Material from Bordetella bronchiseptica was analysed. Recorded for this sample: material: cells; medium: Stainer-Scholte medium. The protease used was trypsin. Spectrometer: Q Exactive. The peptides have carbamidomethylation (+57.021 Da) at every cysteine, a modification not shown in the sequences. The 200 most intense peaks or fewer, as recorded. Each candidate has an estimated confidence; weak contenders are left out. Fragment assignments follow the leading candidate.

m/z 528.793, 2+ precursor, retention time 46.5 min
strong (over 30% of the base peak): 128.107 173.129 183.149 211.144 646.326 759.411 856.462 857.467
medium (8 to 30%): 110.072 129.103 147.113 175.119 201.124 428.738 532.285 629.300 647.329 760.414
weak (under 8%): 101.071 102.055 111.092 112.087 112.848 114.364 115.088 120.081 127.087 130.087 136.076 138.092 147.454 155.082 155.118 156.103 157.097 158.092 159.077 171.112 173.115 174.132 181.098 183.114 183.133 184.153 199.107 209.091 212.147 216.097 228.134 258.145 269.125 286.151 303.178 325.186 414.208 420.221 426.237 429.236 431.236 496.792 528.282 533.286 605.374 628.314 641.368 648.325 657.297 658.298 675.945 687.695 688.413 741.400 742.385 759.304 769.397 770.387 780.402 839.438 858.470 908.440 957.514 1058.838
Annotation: 175.12: y1, 303.18: y2, 431.24: y3, 532.29: y4, 646.33: y5, 759.41: y6, 856.46: y7, 428.74: y7 2+, 957.51: y8, 201.12: b2, 158.09: y1-NH3, 286.15: y2-NH3, 414.21: y3-NH3, 628.31: y5-H2O, 629.30: y5-NH3, 741.40: y6-H2O, 742.39: y6-NH3, 839.44: y7-NH3, 420.22: y7-NH3 2+, 183.11: b2-H2O, 173.13: a2, 171.11: int TP-CO, 181.10: int TP-H2O, 183.15: int PL-CO, 199.11: int TP, 211.14: int PL, 216.10: int NT, 228.13: int LN, 325.19: int PLN, 426.24: int TPLN, 101.07: Q immonium, 112.09: R-NH3 immonium, 174.13: a2 iso1, 184.15: int PL-CO iso1, 212.15: int PL iso1, 429.24: y7 2+ iso1, 533.29: y4 iso1, 647.33: y5 iso1, 760.41: y6 iso1, 857.47: y7 iso1, 858.47: y7 iso2
Candidate: VTPLNTQQR (near certain)
Formula: C44H77N15O15; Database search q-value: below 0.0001; Protein: General L-amino acid-binding periplasmic protein AapJ (aapJ_2, A0ABR4RI95); Taxon: Bordetella bronchiseptica; Precursor neutral mass: 1055.571 Da